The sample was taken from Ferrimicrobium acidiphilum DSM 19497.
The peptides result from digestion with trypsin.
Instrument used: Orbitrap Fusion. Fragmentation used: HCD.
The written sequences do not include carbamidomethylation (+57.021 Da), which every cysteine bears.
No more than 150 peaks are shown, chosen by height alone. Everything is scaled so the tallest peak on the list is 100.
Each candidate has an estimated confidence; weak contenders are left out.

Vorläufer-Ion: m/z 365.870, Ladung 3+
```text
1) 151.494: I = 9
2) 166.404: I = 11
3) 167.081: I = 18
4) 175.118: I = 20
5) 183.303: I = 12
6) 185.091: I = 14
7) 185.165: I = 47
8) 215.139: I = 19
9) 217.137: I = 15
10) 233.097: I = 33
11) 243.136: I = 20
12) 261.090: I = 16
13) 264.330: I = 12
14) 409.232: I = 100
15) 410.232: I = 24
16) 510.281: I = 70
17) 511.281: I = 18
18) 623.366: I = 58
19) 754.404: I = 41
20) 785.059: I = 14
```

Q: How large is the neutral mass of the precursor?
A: 1094.588 Da, calculated as (m/z − 1.00728) × 3.

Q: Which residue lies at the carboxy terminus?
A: It is arginine (R).

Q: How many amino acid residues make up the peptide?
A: Residue count: 9.

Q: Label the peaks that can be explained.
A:
175.118 → y1+
185.165 → a2+
215.139 → int(IT)
233.097 → int(EM-CO)
243.136 → int(IE)
261.090 → int(EM)
409.232 → y3+
410.232 → y3+ isotope
510.281 → y4+
511.281 → y4+ isotope
623.366 → y5+
754.404 → y6+

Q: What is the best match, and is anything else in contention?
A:
1. VIEMITPHR, 0.99

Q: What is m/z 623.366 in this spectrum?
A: mz=623.366; ion=y5+; description=the last 5 residues (ITPHR), charge 1+

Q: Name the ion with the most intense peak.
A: m/z 409.232 = y3+; the last 3 residues (PHR), charge 1+.